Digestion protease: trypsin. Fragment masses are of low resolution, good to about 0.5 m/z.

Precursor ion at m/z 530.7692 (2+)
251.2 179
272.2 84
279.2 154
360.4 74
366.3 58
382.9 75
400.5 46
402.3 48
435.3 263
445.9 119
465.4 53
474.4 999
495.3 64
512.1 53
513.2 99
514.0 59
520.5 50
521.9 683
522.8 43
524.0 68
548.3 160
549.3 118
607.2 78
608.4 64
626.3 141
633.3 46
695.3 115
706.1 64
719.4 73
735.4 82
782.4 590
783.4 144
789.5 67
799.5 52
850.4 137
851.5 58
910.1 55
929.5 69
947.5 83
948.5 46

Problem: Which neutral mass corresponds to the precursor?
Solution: The calculation (m/z − 1.00728) × 2 returns 1059.524 Da.

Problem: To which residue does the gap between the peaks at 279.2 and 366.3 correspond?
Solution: The distance between the peaks is 87.1, which fits the residue mass of serine (S), 87.0.

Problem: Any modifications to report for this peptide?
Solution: No, nothing to report.

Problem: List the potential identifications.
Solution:
1. MFSFLYPR: 0.99

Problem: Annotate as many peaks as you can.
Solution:
- y_2 +PR, 272.2
- y_3 +Y, 435.3
- y_4 +L, 548.3
- y_5 +F, 695.3
- y_6 +S, 782.4
- y_7 +F, 929.5
- y_7^2+, 465.4
- b_2 +MF, 279.2
- b_3 +S, 366.3
- b_4 +F, 513.2
- b_5 +L, 626.3
- b_6 +Y, 789.5
- b_4-H2O, 495.3
- a_2, 251.2
- prec-H2O^2+, 521.9
- y_6 isotope, 783.4

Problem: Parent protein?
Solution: DUF1446 domain-containing protein (A0A8W8LBU8), residues 475 to 482; number of other genes with the same peptide: 1.